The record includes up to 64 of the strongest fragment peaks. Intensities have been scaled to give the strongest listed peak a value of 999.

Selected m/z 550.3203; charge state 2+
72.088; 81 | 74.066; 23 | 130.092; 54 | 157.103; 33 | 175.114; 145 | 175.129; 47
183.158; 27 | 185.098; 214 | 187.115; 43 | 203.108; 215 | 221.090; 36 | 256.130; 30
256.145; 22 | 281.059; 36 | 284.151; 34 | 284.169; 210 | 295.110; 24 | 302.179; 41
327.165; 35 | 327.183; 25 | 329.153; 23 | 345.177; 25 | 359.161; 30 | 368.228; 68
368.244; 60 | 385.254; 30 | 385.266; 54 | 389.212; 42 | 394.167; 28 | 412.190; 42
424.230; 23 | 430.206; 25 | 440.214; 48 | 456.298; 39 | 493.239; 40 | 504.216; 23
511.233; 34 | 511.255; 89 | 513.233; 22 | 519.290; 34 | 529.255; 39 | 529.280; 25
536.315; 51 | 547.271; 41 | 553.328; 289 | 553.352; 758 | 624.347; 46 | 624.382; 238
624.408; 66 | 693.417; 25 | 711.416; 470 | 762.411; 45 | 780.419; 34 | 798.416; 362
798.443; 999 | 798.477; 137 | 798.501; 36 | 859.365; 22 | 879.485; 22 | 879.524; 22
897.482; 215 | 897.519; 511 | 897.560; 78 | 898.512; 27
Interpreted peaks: 175.11 is y1+ | 385.25 is y3+ | 456.30 is y4+ | 553.35 is y5+ | 624.38 is y6+ | 711.42 is y7+ | 798.44 is y8+ | 897.52 is y9+ | 203.11 is b2+ | 302.18 is b3+ | 389.21 is b4+ | 547.27 is b6+ | 368.23 is y3-NH3+ | 536.32 is y5-NH3+ | 693.42 is y7-H2O+ | 780.42 is y8-H2O+ | 879.52 is y9-H2O+ | 185.10 is b2-H2O+ | 284.17 is b3-H2O+ | 529.26 is b6-H2O+ | 256.13 is int. SAP | 327.17 is int. SAPA | 345.18 is int. VSSA | 898.51 is y9+ M+1
Possible sequences:
1) TTVSSAPAPIR: 0.99
Formula: C47H82N14O16; Theoretical neutral mass: 1098.6033 Da; Error: +20.6 ppm; Bonds covered: 8 of 10

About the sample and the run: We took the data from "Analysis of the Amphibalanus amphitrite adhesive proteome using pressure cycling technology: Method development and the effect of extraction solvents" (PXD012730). Source species: Amphibalanus amphitrite. The study develops a pressure cycling technology workflow for extracting and digesting proteins from acorn barnacle adhesive (gummy glue) for proteomics. It compares several extraction solvents under pressure (100% or 30% hexafluoroisopropanol, 8 M urea, 60% methanol and combinations), each in triplicate. The enzyme used for digestion was trypsin. Instrument of acquisition: TripleTOF 5600.